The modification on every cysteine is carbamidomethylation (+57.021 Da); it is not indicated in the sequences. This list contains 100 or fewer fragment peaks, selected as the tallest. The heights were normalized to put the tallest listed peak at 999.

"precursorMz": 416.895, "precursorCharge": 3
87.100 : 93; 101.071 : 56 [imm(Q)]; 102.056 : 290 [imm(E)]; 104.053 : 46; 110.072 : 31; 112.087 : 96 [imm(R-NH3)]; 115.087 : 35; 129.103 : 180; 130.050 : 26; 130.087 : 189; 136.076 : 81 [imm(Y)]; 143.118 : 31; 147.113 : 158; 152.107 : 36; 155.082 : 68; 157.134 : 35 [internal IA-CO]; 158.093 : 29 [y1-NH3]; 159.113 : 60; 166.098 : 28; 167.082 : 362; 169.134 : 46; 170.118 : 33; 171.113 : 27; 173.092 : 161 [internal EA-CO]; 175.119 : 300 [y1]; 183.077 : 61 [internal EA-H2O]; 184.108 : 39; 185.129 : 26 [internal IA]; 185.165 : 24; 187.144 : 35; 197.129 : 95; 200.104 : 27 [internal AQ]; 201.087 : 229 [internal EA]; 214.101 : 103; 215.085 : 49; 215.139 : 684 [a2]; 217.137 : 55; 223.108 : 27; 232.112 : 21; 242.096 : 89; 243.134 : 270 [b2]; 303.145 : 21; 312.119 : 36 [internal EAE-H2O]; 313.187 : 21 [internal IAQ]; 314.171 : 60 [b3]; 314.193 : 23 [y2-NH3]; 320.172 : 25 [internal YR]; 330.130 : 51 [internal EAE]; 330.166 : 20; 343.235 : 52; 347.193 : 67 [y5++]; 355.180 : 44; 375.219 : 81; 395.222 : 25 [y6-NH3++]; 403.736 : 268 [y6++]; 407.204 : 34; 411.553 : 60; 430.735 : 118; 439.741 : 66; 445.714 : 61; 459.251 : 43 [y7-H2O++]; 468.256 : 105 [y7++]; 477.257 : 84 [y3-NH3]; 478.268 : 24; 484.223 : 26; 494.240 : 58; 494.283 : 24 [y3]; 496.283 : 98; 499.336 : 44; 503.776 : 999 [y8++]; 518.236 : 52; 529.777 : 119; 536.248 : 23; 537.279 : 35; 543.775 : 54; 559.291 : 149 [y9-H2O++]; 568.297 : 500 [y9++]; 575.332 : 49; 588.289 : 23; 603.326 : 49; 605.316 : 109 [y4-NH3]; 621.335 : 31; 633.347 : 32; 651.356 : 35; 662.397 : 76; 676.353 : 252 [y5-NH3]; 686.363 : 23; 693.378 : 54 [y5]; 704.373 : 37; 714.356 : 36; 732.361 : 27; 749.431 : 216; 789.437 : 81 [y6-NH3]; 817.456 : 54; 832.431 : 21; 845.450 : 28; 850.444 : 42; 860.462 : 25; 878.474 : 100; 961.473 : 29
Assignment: LEAEIAQYRR
Confidence: 99%
Alternative assignments: none found
Modifications: none
Calculated monoisotopic mass: 1247.6622 Da
Explained intensity: 57%
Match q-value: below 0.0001
Source protein: Keratin 18a, tandem duplicate 1 (LOC127377292, A0A8P4KAR8)
Species: Dicentrarchus labrax
Order taken from the database: A6-Q7, Y8-R9

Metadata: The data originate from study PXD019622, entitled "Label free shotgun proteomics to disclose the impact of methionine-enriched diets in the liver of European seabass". Organism: Dicentrarchus labrax. Sample details: material: liver; time: 85 days of feeding. Enzyme used for proteolysis: trypsin. The mass spectrometer was Q Exactive.